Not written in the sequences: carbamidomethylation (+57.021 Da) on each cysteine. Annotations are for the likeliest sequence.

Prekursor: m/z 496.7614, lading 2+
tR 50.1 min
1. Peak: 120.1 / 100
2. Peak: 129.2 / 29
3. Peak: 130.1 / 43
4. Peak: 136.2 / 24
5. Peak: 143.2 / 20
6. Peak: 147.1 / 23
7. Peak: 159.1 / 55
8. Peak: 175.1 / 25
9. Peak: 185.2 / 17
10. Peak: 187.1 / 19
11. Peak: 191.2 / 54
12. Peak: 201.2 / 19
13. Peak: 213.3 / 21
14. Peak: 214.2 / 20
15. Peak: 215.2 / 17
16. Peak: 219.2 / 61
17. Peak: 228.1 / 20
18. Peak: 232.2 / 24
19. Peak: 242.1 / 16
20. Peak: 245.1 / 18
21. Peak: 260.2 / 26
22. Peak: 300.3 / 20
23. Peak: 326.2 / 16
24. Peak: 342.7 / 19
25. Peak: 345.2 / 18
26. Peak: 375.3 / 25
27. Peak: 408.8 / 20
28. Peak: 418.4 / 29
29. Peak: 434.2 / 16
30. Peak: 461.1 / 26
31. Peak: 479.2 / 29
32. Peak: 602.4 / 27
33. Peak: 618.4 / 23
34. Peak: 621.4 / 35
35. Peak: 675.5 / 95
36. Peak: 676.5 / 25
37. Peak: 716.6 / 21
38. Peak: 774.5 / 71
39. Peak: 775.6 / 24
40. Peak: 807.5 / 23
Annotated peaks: {"175.1": "y1+ +R", "675.5": "y7+", "774.5": "y8+ +V", "219.2": "b2+ +FA", "201.2": "b2-H2O+", "300.3": "b3-H2O+", "191.2": "a2+", "375.3": "y3+ or b4+", "618.4": "y6+ or b7+", "676.5": "y7+ M+1", "775.6": "y8+ M+1"}
Candidate: FAVGGADSLR, very high, 99%
Theoretical neutral mass: 991.5087 Da; Explained intensity: 37%; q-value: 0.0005; Taxon: Deinococcus radiodurans

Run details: The peptides come from proteins digested with trypsin. These are HCD spectra. The fragment scans are low resolution (about ±0.5 m/z).